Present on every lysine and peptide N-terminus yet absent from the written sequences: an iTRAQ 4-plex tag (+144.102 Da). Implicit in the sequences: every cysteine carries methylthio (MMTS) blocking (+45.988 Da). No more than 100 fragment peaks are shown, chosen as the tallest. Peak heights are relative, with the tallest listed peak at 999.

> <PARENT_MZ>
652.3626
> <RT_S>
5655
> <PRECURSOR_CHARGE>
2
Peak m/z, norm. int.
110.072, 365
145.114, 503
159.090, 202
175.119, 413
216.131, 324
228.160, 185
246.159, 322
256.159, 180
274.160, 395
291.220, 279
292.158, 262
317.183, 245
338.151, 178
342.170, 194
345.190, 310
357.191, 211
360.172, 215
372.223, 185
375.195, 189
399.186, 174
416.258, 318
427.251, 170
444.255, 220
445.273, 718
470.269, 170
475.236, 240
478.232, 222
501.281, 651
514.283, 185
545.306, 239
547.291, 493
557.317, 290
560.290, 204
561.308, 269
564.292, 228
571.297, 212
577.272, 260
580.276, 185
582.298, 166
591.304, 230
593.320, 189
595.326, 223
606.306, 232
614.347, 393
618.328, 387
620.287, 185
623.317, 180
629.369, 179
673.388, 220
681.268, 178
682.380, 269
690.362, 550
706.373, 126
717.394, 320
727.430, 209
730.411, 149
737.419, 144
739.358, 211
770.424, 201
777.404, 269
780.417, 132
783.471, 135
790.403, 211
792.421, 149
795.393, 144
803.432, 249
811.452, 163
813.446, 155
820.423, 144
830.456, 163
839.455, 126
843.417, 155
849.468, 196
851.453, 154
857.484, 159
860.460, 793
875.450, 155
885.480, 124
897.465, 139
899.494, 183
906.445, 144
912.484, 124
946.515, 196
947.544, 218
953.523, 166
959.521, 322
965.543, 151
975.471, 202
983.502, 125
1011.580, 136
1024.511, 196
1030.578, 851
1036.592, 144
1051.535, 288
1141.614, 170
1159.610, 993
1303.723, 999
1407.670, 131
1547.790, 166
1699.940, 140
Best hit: EAVGILVGMDR
Confidence: 0.99
Chemical formula: C53[13C]3H98N15[15N]O17S | Matched intensity: 21% | Bonds covered: 7 of 10 | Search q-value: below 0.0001 | Protein match: Gamma-glutamyl phosphate reductase (proA, A0A2W1KJN2) | Position in protein: 187-197 | Taxon: Acidithiobacillus ferrooxidans | Residues the ladder does not order: V7-D10
Peaks accounted for: 175.119 = y1, 577.272 = y5, 690.362 = y6, 803.432 = y7, 860.460 = y8, 959.521 = y9, 1030.578 = y10, 345.190 = b2, 444.255 = b3, 501.281 = b4, 246.159 = a1, 416.258 = a3

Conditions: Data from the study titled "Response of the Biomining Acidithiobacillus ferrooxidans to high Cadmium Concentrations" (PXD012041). Source organism: Acidithiobacillus ferrooxidans ATCC 53993. Sample conditions: strain: ATCC 53993; material: cells; itraq mix: control (114), adapted to 100 mM CdSO4 (115), 60 min shock in 75 mM CdSO4 (116). The digesting enzyme was trypsin. Data acquired on TripleTOF 5600.